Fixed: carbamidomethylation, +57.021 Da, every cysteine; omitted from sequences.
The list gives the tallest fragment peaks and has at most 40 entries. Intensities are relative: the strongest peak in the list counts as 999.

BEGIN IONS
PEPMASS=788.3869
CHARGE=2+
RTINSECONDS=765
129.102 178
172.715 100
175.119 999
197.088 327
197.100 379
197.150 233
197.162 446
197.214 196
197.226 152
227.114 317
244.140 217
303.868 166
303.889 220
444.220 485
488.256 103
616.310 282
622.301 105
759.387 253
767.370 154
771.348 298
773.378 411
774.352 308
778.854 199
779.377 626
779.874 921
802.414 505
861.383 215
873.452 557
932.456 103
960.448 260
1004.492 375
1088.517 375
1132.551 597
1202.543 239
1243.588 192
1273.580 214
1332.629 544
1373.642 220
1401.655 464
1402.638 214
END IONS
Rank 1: SRAEQMASVQNAQR (99%)
Modifications: none
Intensity explained: 68%
From protein: Tight junction protein 2 (TJP2, Q9UDY2)
Location: 663-676
Organism: Homo sapiens
Neutral mass: 1574.759 Da
Stretches of unproven order: S1-R2, A3-E4
Ions assigned:
175.12,y1
488.26,y4
616.31,y5
802.41,y7
873.45,y8
1004.49,y9
1132.55,y10
1332.63,y12
244.14,b2
444.22,b4
774.35,b7
861.38,b8
960.45,b9
1088.52,b10
1202.54,b11
1273.58,b12
1401.66,b13
1243.59,y11-H2O
622.30,y11-H2O++
227.11,b2-NH3
932.46,a9
779.38,p-H2O++
779.87,p-NH3++

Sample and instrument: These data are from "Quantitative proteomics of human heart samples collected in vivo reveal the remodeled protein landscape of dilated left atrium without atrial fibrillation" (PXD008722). This sample is of Homo sapiens origin. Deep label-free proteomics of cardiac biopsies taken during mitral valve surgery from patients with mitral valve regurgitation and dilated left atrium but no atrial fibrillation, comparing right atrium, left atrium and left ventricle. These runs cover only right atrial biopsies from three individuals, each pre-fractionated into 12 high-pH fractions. Sample details: material: right atrium biopsy; clinical group: mitral valve regurgitation; fraction: 7. Digestion of the proteins employed trypsin. The spectra come from Q Exactive, and fragmentation was by HCD.